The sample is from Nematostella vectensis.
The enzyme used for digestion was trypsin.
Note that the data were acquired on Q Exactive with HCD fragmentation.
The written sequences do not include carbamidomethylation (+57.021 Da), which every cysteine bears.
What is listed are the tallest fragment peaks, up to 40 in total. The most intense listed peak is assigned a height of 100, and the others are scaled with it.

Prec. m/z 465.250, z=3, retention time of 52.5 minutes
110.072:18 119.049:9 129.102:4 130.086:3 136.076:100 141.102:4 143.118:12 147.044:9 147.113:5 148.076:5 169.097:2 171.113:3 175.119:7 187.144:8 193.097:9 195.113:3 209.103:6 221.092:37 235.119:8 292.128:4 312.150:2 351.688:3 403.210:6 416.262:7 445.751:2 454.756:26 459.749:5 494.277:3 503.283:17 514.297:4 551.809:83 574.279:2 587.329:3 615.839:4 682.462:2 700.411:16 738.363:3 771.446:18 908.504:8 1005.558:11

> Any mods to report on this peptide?
No modification to report.

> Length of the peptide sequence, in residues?
15 residues.

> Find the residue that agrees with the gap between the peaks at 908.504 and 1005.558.
The residue mass of proline (P) is 97.053, which matches the gap of 97.054.

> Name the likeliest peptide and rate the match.
  YGAPPHAGGGIGLAR (high)

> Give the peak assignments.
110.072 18 Imm-H
119.049 9 none
129.102 4 none
130.086 3 none
136.076 100 Imm-Y
141.102 4 AP-28 internal
143.118 12 GI-28 internal
147.044 9 none
147.113 5 none
148.076 5 none
169.097 2 AP internal
171.113 3 GI internal
175.119 7 y1
187.144 8 none
193.097 9 a2
195.113 3 PP internal
209.103 6 HA internal
221.092 37 b2
235.119 8 PH internal
292.128 4 b3
312.150 2 b6(2+)
351.688 3 none
403.210 6 APPH internal
416.262 7 y4
445.751 2 none
454.756 26 y10(2+)
459.749 5 none
494.277 3 none
503.283 17 y11(2+)
514.297 4 none
551.809 83 y12(2+)
574.279 2 none
587.329 3 y13(2+)
615.839 4 y14(2+)
682.462 2 none
700.411 16 y8
738.363 3 none
771.446 18 y9
908.504 8 y10
1005.558 11 y11

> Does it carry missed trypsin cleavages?
Missed cleavages: none.

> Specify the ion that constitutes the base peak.
The ion at m/z 136.076 is Imm-Y, corresponding to the immonium ion of tyrosine.